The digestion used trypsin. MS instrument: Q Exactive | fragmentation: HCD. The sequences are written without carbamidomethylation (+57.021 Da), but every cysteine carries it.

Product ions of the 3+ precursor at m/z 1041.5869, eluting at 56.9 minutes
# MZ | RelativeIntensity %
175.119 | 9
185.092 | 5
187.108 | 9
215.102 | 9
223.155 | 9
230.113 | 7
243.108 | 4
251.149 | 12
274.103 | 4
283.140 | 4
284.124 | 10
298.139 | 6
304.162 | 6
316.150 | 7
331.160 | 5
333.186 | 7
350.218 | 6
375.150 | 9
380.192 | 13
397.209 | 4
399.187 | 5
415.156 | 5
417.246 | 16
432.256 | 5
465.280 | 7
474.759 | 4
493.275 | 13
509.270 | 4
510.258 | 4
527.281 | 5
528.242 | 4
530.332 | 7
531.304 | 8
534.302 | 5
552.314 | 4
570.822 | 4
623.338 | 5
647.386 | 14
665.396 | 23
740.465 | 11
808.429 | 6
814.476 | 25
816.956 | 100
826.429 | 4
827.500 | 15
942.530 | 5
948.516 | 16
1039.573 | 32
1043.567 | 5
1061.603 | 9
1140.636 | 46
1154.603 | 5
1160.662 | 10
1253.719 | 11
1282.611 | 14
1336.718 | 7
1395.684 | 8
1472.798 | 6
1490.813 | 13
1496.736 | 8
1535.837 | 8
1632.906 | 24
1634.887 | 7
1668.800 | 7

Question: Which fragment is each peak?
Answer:
175.119: y1
333.186: y3
432.256: y4
814.476: y8
942.530: y9
1043.567: y10
1140.636: y11
570.822: y11^2
1253.719: y12
1535.837: y15
1632.906: y16
816.956: y16^2
1336.718: y26^2
251.149: b2
350.218: b3
552.314: b5
665.396: b6
417.246: b8^2
948.516: b9
474.759: b9^2
1061.603: b10
531.304: b10^2
1160.662: b11
1490.813: b14
534.302: b5-H2O
647.386: b6-H2O
1472.798: b14-H2O
223.155: a2
187.108: internal VS
230.113: internal TQ
283.140: internal PGQ
284.124: internal PAD
331.160: internal TQT
380.192: internal PPGQ
397.209: internal LPAD
493.275: internal PPGQL

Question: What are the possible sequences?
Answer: HIVTTLPADLVTQTPPGQLPTQPATLVSAR
Reliability: probable, 90%